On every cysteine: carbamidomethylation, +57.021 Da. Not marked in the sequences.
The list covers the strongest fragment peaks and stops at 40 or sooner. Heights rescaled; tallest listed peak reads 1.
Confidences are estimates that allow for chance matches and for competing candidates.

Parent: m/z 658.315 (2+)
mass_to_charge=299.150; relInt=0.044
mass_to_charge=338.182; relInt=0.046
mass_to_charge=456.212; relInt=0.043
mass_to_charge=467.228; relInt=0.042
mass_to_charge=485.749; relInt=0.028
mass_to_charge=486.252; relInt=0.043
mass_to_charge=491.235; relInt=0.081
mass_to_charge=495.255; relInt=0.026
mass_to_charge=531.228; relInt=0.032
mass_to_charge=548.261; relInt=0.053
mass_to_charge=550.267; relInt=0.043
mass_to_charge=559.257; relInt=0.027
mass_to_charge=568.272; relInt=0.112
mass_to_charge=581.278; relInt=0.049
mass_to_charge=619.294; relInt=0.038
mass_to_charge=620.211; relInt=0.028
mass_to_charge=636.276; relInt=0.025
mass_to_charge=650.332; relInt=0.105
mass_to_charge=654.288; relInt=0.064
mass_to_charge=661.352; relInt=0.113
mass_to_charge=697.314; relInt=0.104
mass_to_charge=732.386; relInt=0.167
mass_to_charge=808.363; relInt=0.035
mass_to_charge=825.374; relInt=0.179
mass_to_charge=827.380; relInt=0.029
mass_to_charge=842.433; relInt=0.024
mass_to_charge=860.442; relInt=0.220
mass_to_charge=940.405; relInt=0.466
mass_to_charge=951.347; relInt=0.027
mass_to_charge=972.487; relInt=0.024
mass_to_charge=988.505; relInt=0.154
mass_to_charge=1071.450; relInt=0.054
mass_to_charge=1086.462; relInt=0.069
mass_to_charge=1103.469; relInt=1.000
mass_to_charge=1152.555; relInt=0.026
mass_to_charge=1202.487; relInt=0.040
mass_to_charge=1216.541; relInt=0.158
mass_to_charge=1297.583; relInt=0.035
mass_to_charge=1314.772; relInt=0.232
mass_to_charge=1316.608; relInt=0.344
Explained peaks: y3 +YER at 467.228 | y4 +T at 568.272 | y5 +E at 697.314 | y6 +Q at 825.374 | y7 +D at 940.405 | y8 +Y at 1103.469 | y9 +L at 1216.541 | y4-H2O at 550.267 | y6-NH3 at 808.363
Possible peptides:
1) VLYDQETYER (confidence 99%)
PTMs: none | Molecular formula: C58H86N14O21 | Calculated mass: 1314.6092 Da | Measured neutral mass: 1314.615 Da

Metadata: In terms of species, the sample is from Phytophthora nicotianae. The sample: material: zoospore flagella membrane fraction; time: zoospore stage; medium: V8 liquid medium, then 2% water agar for 7 days, zoospores released in water; extract: membrane-enriched (Mem-PER), SDS-PAGE gel band in-gel tryptic digest. The peptides come from proteins digested with trypsin. The instrument in this experiment was timsTOF Pro.